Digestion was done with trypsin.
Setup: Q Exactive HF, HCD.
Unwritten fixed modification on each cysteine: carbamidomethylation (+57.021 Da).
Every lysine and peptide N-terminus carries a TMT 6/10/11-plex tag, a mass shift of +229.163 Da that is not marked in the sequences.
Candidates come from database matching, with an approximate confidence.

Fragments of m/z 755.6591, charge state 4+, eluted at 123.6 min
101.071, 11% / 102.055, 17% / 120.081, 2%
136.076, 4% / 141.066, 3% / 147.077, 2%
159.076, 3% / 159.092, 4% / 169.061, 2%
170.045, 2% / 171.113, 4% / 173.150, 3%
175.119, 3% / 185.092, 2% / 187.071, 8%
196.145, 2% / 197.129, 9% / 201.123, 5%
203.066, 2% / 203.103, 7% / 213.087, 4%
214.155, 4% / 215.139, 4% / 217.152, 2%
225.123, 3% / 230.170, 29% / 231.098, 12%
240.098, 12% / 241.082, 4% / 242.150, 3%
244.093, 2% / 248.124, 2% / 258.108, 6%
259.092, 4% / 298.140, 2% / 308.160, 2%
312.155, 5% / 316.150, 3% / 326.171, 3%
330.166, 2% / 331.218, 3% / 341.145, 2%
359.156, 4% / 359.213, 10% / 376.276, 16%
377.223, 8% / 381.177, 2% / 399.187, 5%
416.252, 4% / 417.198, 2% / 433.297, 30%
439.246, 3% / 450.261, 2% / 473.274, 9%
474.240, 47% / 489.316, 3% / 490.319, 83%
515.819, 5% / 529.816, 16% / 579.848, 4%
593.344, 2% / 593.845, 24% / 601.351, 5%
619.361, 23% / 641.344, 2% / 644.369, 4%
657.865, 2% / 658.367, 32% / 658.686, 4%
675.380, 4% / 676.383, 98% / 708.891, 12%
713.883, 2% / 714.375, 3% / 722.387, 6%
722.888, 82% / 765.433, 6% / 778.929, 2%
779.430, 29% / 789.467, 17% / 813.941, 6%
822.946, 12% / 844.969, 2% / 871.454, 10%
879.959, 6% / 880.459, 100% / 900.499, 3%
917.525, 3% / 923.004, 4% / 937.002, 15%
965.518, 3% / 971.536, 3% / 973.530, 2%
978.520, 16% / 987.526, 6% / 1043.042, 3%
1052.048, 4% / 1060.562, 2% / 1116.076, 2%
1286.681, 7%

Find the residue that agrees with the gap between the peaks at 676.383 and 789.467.
Between the peaks lies a gap of 113.084, matching leucine or isoleucine (L/I), for which the residue mass is 113.084.

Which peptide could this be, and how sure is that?
EN(deam)KNLQEEISDLTEQLGEGGK - 0.98

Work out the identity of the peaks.
- 101.071: Q immonium
- 102.055: E immonium
- 159.076: int(GE-CO)
- 169.061: int(GE-H2O)
- 171.113: int(LG)
- 187.071: int(GE)
- 197.129: int(LT-H2O)
- 201.123: int(IS)
- 203.066: int(SD)
- 203.103: int(TE-CO)
- 213.087: int(TE-H2O)
- 214.155: int(LQ-CO)
- 215.139: int(LT)
- 217.152: y2++
- 230.170: intact tag
- 231.098: int(TE)
- 240.098: int(QE-H2O)
- 241.082: int(EE-H2O)
- 242.150: int(LQ)
- 244.093: int(GEG)
- 258.108: int(QE)
- 259.092: int(EE)
- 298.140: int(ISD-H2O)
- 312.155: int(EIS-H2O)
- 316.150: int(ISD)
- 330.166: int(EIS)
- 331.218: a1
- 341.145: int(TEQ-H2O)
- 359.156: int(TEQ)
- 359.213: b1
- 376.276: y1
- 416.252: b3++
- 417.198: int(SDLT)
- 433.297: y2
- 450.261: y7-H2O++
- 473.274: b4++
- 474.240: b2
- 490.319: y3
- 529.816: b5++
- 593.845: b6++
- 601.351: y4-H2O
- 619.361: y4
- 658.367: b7++
- 676.383: y5
- 713.883: b8-H2O++
- 714.375: b8-NH3++
- 722.888: b8++
- 779.430: b9++
- 789.467: y6
- 813.941: b10-H2O++
- 822.946: b10++
- 871.454: b11-H2O++
- 880.459: b11++
- 900.499: y7-NH3
- 917.525: y7
- 937.002: b12++
- 978.520: b13-H2O++
- 987.526: b13++
- 1043.042: b14-H2O++
- 1052.048: b14++
- 1116.076: b15++

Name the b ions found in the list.
b1, b2, b3, b4, b5, b6, b7, b8, b9, b10, b11, b12, b13, b14 and b15.

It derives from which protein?
Myosin-6 (Myh6, Q02566), residues 1503 to 1523.

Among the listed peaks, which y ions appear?
y1, y2, y3, y4, y5, y6 and y7.